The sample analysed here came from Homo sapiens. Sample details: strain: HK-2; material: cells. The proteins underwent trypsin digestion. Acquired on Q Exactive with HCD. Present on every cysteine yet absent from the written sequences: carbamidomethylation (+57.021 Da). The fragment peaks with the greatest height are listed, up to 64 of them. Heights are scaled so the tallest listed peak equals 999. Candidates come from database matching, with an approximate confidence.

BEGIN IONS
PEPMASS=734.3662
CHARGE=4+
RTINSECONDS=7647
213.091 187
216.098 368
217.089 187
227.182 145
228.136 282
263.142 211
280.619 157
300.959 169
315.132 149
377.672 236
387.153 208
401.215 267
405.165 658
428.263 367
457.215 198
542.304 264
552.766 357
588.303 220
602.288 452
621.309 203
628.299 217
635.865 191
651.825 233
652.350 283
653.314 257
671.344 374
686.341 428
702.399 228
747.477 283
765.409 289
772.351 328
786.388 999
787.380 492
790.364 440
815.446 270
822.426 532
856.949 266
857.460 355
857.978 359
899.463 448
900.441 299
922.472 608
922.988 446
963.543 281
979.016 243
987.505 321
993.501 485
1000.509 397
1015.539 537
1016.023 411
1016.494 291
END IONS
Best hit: GKDAIMETMADQIVTVCATLDENPGVR
Match probability: 0.90
PTMs: only the fixed ones | Chemical formula: C121H204N34O44S3 | Error: +14.4 ppm | Intensity explained: 16% | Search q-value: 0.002 | Source protein: Syntaxin-binding protein 3 (STXBP3, O00186) | Location: 169-195
Ions assigned: y15^2+ at 822.426; y8 at 899.463; y9 at 1000.509; y6 at 671.344; y4 at 428.263; y5 at 542.304; y5-NH3^2+ at 263.142; int. ADQ at 315.132